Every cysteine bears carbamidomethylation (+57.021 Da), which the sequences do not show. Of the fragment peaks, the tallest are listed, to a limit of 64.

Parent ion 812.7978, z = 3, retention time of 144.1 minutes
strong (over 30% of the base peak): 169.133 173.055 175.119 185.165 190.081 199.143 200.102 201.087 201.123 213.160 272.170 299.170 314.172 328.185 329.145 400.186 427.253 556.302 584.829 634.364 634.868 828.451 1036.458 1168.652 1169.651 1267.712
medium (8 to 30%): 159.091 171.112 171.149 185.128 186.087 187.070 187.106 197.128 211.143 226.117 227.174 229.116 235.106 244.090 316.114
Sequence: LVDIASIKQAEVIVAQAELIAANG, 60%
Matched peaks: 190.08 -> y2, 328.19 -> b3, 1267.71 -> b12, 634.87 -> b12(2+) 13C, 185.17 -> a2, 1169.65 -> y12, 584.83 -> b11(2+), 213.16 -> b2, 634.36 -> b12(2+), 329.15 -> int. QAE, 1168.65 -> b11, 314.17 -> int. AEL, 427.25 -> int. AELI, 173.06 -> y2-17, 299.17 -> int. VAQ, 244.09 -> y3-17

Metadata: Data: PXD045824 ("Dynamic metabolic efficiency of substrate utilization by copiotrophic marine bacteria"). The study covers Alteromonas macleodii and Ruegeria pomeroyi DSS-3. Conditions of this sample: strain: DSS-3; material: cells; medium: acetate. Cleavage enzyme: trypsin. The peptides were measured on Orbitrap Fusion.